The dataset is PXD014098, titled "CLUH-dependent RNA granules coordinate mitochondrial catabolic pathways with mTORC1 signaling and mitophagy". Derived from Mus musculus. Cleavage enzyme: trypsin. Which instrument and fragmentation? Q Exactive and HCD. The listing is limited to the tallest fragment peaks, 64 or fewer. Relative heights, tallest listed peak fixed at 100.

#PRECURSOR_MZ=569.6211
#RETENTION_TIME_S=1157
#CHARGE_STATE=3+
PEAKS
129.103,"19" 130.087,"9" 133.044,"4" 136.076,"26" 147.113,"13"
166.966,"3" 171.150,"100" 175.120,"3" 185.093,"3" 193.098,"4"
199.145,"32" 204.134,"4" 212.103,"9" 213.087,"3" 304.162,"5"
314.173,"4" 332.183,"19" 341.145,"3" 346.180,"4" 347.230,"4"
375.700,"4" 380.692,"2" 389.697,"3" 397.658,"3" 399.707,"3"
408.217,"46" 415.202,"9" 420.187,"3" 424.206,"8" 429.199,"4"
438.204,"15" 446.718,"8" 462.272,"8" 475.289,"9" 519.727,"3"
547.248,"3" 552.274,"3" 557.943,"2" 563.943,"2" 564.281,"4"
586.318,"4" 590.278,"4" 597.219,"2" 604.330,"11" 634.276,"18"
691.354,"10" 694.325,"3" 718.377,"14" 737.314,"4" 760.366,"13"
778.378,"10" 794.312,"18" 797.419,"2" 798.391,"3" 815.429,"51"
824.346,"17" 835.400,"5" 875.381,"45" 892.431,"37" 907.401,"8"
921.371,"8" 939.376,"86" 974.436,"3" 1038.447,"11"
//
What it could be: {"RKGEGYSNPNEGATVK": "99%"}
Monoisotopic mass: 1705.8384 Da
Precursor mass error: +1.8 ppm
Share of listed intensity explained: 38%
Cleavages seen: 8 of 15
From protein: Peptidyl-prolyl cis-trans isomerase FKBP5 (Fkbp5, Q64378)
Position in protein: 154-169
Peak annotations: {"815.429": "y8", "408.217": "y8++", "892.431": "b8", "136.076": "imm. Y", "129.103": "y1-H2O", "438.204": "b8-NH3++", "718.377": "y7", "147.113": "y1", "604.330": "y6", "691.354": "b6", "130.087": "y1-NH3", "475.289": "y5", "446.718": "b8++", "347.230": "y3", "346.180": "b6++", "586.318": "y6-H2O", "564.281": "p-NH3+++ 13C", "399.707": "y8-NH3++", "389.697": "b7++", "341.145": "int(PNE)", "563.943": "p-NH3+++", "797.419": "y8-H2O", "380.692": "b7-H2O++"}
Another precursor seems to contribute: VVDSM(ox)DNVDK/2 at m/z 569.26, with b2 199.145, b3 314.173, y5 590.278, y6 737.314, y7 824.346, y8 939.376, y9 1038.447